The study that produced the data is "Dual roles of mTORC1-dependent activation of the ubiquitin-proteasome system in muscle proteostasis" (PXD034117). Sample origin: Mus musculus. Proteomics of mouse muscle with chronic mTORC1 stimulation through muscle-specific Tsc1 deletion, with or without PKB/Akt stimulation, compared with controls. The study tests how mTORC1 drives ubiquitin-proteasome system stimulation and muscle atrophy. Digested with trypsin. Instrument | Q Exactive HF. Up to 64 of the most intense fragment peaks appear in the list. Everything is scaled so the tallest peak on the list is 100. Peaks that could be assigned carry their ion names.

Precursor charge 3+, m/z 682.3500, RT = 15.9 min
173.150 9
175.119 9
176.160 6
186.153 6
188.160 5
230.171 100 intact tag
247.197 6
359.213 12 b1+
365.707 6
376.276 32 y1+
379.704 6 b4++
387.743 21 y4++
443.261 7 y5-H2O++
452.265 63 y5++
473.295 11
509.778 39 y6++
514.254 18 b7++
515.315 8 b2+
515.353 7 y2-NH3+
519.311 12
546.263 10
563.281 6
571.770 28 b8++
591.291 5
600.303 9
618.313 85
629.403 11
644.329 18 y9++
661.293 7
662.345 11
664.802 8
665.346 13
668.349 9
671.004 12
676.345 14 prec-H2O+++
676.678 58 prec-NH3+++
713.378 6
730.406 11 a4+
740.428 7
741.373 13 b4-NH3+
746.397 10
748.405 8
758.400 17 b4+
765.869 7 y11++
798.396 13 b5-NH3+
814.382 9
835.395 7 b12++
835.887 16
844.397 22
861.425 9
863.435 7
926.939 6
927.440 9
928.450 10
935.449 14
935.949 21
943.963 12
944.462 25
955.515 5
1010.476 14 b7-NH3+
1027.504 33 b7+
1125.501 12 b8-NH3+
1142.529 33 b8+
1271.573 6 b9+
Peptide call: (+229.16)-ERNEGPDDEQNRK(+229.16)
Confidence in the match: 0.90
Competing matches: none
Intensity explained: 57% | Species: Mus musculus